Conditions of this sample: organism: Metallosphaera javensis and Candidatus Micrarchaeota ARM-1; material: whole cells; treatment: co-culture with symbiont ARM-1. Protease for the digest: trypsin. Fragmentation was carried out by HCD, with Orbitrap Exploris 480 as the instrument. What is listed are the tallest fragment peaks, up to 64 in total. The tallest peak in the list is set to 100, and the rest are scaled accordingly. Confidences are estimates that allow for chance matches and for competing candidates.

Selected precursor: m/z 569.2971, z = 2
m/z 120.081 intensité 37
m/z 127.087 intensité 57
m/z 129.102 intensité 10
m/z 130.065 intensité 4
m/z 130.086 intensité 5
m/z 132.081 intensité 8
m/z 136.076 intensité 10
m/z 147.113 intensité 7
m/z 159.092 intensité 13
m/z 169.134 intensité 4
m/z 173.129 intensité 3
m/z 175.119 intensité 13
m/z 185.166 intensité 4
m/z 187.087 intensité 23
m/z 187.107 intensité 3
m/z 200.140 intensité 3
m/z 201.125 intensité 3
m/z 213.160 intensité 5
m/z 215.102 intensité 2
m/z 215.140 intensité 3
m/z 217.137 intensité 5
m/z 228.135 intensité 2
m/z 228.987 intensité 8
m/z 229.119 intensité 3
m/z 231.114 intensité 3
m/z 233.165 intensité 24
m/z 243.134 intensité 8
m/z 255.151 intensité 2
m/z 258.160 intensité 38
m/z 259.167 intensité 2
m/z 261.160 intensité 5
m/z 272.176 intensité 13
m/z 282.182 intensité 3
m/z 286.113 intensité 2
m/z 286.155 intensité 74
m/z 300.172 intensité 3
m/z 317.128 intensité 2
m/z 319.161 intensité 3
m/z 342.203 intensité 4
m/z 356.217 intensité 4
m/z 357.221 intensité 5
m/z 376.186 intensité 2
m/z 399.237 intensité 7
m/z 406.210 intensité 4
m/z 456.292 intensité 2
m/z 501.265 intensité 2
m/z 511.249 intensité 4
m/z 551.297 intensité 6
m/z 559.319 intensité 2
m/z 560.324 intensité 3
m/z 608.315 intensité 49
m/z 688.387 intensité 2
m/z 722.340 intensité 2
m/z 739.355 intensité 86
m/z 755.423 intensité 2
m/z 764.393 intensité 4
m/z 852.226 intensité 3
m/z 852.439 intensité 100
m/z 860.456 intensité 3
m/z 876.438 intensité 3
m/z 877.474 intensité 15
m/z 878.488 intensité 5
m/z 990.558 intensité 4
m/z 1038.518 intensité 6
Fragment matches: 175.12 = y1; 551.30 = y5; 608.32 = y6; 739.36 = y7; 852.44 = y8; 1038.52 = y9; 286.16 = b2; 399.24 = b3; 406.21 = y3-NH3; 511.25 = y9-NH3++; 258.16 = a2; 272.18 = internal WI-CO; 300.17 = internal WI; 317.13 = internal MGGA; 120.08 = imm. F; 159.09 = imm. W
Candidate: VWIMGGAFTR, probability 99%
Chemical formula: C53H80N14O12S | Monoisotopic mass: 1136.5801 Da | Cleavages seen: 6 of 9 | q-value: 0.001 | Neutral mass: 1136.580 Da | Order taken from the database: G6-T9